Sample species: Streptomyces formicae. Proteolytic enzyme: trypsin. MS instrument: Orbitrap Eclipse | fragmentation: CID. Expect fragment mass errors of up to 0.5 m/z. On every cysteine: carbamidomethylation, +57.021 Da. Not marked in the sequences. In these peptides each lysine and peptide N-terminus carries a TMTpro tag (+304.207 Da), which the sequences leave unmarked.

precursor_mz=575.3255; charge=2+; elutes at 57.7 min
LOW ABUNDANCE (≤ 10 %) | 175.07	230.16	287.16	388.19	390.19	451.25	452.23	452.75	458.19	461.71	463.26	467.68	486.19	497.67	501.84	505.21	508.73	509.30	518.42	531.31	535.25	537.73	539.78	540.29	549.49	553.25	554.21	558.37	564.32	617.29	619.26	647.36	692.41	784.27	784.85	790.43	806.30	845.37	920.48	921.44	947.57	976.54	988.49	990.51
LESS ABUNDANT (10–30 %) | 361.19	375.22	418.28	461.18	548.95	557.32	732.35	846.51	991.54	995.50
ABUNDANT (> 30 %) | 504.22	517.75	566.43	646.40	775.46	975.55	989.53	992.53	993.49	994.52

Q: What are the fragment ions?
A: 175.07 y1+, 375.22 y3+, 504.22 y4+, 619.26 y5+, 732.35 y6+, 418.28 b1+, 531.31 b2+, 646.40 b3+, 775.46 b4+, 846.51 b5+, 975.55 b6+, 287.16 y2-NH3+, 486.19 y4-H2O+, 947.57 a6+, 566.43 precursor-H2O++, 505.21 y4+ isotope, 647.36 b3+ isotope, 976.54 b6+ isotope

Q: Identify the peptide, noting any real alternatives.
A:
1) LLDEAER (0.99)

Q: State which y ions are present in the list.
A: y1, y3, y4, y5 and y6.

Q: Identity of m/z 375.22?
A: m/z: 375.22 | Ion: y3+ | Description: the last 3 residues (AER), charge 1+

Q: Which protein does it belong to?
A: Rrf2-linked NADH-flavin reductase (KY5_3118, A0A291Q9E1), residues 196 to 202; number of other genes with the same peptide: 1.